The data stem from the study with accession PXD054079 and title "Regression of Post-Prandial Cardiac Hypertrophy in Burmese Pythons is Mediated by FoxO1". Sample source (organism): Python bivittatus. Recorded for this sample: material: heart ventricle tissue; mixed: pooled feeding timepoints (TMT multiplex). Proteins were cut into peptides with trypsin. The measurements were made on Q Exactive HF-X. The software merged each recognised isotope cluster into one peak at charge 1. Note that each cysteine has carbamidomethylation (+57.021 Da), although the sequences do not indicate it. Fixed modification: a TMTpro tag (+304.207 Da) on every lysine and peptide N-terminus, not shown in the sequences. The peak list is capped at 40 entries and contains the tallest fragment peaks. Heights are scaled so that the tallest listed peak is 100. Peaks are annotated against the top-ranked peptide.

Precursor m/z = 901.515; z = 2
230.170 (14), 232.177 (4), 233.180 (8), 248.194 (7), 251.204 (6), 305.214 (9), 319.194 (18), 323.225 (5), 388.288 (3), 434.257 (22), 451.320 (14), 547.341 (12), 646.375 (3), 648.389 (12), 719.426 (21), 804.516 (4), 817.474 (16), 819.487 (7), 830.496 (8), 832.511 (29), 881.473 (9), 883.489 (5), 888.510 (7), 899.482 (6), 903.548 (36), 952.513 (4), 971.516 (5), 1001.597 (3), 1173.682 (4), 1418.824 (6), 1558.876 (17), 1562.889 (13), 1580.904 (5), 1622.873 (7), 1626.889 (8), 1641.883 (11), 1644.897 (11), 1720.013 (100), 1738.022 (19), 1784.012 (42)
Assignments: 451.32 y1 +K | 899.48 y5 | 434.26 b1 +E | 547.34 b2 +I | 648.39 b3 +T | 719.43 b4 +A | 832.51 b5 +L | 903.55 b6 +A | 881.47 y5-H2O | 952.51 y6-H2O | 804.52 a5 | 305.21 tag ion
Best match: EITALAP[Oxidation]STM[Oxidation]K (more likely than not)